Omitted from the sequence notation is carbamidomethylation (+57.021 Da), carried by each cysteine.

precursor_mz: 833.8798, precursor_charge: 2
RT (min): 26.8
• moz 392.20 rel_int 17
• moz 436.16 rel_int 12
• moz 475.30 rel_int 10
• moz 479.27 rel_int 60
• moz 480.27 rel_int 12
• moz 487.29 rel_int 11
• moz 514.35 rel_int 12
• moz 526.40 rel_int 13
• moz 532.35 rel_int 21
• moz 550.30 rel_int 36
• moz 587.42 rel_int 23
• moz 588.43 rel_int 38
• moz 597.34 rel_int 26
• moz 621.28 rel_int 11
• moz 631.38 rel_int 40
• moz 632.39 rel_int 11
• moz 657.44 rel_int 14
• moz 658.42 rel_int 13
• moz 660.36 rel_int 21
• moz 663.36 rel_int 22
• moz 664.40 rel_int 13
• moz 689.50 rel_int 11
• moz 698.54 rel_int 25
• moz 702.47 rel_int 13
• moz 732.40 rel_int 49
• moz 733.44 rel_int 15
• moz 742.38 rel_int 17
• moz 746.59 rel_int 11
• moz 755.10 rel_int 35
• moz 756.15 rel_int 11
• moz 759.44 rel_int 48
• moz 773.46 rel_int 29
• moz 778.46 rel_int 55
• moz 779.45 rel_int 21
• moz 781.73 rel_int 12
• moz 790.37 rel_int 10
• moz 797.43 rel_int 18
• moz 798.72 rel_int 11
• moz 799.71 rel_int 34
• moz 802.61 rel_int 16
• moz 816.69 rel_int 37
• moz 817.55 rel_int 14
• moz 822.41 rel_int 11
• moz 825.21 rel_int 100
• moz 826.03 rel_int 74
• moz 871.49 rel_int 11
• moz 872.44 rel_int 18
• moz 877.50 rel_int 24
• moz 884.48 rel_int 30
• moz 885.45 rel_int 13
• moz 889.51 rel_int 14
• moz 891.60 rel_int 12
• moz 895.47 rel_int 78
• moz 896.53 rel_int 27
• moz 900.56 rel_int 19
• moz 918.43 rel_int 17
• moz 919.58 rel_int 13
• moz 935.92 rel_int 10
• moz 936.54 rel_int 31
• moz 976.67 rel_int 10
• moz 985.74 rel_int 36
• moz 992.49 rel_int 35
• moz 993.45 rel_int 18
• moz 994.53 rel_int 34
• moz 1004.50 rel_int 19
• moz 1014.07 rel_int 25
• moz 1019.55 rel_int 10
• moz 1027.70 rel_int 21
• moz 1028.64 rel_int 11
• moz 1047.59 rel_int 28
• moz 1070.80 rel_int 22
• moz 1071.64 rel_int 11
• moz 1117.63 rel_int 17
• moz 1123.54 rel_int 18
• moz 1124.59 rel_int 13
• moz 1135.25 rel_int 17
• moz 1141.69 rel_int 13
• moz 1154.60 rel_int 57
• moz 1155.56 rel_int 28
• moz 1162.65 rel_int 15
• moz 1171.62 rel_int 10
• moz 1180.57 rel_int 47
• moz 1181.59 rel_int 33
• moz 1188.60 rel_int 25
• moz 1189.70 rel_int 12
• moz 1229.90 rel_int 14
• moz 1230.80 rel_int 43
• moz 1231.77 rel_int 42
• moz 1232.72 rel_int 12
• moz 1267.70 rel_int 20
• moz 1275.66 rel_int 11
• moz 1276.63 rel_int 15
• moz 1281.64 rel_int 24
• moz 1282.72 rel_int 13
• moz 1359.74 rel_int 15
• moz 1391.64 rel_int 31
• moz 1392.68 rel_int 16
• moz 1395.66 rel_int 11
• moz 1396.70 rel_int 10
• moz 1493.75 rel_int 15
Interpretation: SAINTGMDVDLASGCR - 99%
Calculated monoisotopic mass: 1665.7451 Da
Order not shown by the fragments: S1-A2, G14-R16
Peak annotations:
392.20  y3
479.27  y4
480.27  y4 isotope
487.29  b5
526.40  b6-H2O
550.30  y5
657.44  b7-H2O
663.36  y6
698.54  y13^2+
755.10  y14^2+
778.46  y7
779.45  y7 isotope
790.37  b8
825.21  p-H2O^2+
871.49  b9-H2O
872.44  b9-NH3
877.50  y8
889.51  b9
992.49  y9
993.45  y9 isotope
1004.50  b10
1117.63  b11
1123.54  y10
1124.59  y10 isotope
1171.62  b12-NH3
1180.57  y11
1181.59  y11 isotope
1188.60  b12
1189.70  b12 isotope
1275.66  b13
1281.64  y12
1282.72  y12 isotope
1395.66  y13
1396.70  y13 isotope

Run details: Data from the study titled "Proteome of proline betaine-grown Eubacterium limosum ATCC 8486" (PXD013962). organism=Eubacterium limosum. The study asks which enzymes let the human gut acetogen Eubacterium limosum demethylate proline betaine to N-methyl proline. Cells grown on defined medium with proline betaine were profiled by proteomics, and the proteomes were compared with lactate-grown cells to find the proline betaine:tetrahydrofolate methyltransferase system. Experimental condition: strain: ATCC 8486; material: cells; medium: defined medium with 50 mM proline betaine; treatment: growth substrate proline betaine. The protease used was trypsin. The instrument was Orbitrap Fusion. Low-resolution MS/MS; allow 0.5 m/z on fragment masses.